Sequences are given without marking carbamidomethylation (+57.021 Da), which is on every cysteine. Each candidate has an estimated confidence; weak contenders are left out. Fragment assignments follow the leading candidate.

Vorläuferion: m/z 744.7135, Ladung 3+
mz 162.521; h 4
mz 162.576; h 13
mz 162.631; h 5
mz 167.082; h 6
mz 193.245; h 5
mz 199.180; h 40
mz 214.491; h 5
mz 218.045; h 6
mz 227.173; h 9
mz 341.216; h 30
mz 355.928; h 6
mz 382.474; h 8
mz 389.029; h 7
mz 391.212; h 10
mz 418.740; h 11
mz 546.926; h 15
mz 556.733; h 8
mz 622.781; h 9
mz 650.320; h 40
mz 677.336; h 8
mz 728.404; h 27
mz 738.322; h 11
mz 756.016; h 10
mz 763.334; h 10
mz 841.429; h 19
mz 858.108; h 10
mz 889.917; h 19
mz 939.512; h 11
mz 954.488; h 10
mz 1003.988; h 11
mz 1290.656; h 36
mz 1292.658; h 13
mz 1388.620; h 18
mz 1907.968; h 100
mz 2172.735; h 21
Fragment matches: {"728.404": "y7", "939.512": "y9", "1388.620": "y14", "763.334": "y15++", "889.917": "y18++", "227.173": "b2", "341.216": "b3", "1290.656": "y14-H3PO4", "1907.968": "y20-H3PO4", "954.488": "y20-H3PO4++", "199.180": "a2"}
Interpretation: IINLGPVHPGAGS[+79.9663]PNPQLSGAR
Posterior probability: 90%
Monoisotopic mass: 2231.1212 Da
Precursor error: -1.1 ppm
Explained intensity: 54%
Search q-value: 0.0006
Protein match: Phosphatidylinositol-4,5-bisphosphate 4-phosphatase (LOC113109880, A0A6P6Q7H9)
Measured neutral mass: 2231.119 Da
Order not fixed by the main ion series: G5-V7, P9-S13, P14-N15, P16-R22

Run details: Material from Carassius carassius was analysed. Sample conditions: material: brain; extract: phosphopeptides (TiO2 enrichment). Digestion: trypsin. Spectra were acquired on Q Exactive.